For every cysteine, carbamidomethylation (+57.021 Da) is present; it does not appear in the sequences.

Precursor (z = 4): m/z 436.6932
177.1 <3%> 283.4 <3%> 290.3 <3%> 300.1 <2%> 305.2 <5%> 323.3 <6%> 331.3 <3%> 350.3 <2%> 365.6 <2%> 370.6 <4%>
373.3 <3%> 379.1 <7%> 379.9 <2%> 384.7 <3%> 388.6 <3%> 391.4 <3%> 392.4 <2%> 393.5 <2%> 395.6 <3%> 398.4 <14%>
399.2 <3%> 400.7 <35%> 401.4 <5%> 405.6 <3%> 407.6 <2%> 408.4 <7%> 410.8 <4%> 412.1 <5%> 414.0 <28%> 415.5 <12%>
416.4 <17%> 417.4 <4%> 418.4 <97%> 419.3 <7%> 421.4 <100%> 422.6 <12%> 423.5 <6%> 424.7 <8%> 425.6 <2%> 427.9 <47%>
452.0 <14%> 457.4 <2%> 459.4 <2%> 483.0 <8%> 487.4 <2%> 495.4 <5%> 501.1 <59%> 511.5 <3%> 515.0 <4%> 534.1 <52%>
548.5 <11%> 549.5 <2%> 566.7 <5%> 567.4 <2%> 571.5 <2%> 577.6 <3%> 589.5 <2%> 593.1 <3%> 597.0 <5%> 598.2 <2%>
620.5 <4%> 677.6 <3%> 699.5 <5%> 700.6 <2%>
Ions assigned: 427.9 y4, 414.0 y12^3+, 452.0 y13^3+ +N, 501.1 y14^3+ +M(ox), 534.1 y15^3+ +V, 416.4 b8^2+
Potential peptides:
1. GSVM(ox)NPNDHPHGGGEGR(+10), 95%
Elemental formula: C62[13C]6H104N22[15N]4O26S
Theoretical neutral mass: 1742.7418 Da
Precursor mass error: +1.1 ppm
Matched intensity: 32%
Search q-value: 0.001
From protein: Large ribosomal subunit protein uL2 (rplB, A6QJ89)
Taxon: Staphylococcus aureus
Observed mass: 1742.744 Da
Order not fixed by the main ion series: G1-S2, P6-D8, H9-G13, G14-R17

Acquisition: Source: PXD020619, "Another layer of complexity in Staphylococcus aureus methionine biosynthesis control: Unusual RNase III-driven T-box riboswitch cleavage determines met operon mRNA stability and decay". Sampled organism(s): Staphylococcus aureus subsp. aureus str. Newman. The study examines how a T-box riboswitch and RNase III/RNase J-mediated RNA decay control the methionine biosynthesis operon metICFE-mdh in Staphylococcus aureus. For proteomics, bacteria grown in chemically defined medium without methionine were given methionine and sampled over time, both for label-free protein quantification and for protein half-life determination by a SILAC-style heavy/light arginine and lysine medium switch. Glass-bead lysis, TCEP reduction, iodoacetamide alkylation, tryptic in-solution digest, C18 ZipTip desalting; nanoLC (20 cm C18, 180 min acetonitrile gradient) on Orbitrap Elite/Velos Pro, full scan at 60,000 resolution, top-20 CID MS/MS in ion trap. Protein cleavage by trypsin. Acquired with CID fragmentation. The fragment scans are low resolution (about ±0.5 m/z).